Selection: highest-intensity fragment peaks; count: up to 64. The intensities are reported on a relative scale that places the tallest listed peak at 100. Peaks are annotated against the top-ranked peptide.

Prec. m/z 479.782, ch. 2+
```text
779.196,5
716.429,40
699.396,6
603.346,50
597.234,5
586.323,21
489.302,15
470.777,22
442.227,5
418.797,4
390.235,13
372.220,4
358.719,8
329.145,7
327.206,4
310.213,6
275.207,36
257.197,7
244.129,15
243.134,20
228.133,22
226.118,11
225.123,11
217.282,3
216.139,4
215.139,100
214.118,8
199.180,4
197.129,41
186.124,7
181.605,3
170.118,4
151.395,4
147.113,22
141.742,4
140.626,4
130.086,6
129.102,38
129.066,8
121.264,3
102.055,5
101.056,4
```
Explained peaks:
y1 147.11
y2 275.21
y3 390.24
y4 489.30
y5 603.35
y6 716.43
y6 2+ 358.72
b2 243.13
y1-H2O 129.10
y1-NH3 130.09
y2-H2O 257.20
y3-H2O 372.22
y5-NH3 586.32
b2-H2O 225.12
a1 102.06
a2 215.14
precursor-H2O 2+ 470.78
int(NV-CO) 186.12
int(NV) 214.12
int(IN) 228.13
int(DK) 244.13
int(NVD) 329.15
int(INVD) 442.23
Rank 1: EIINVDKK
Assignment confidence: firm, 99%
Elemental formula: C42H75N11O14
Bonds covered: 6 of 7
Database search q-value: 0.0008
Neutral mass: 957.549 Da

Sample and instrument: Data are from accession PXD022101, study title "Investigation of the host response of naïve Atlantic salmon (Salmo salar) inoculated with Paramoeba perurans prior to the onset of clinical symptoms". Biological source: Salmo salar. Conditions of this sample: material: blood serum. The peptides come from proteins digested with trypsin. Instrument: Q Exactive (fragmentation by HCD).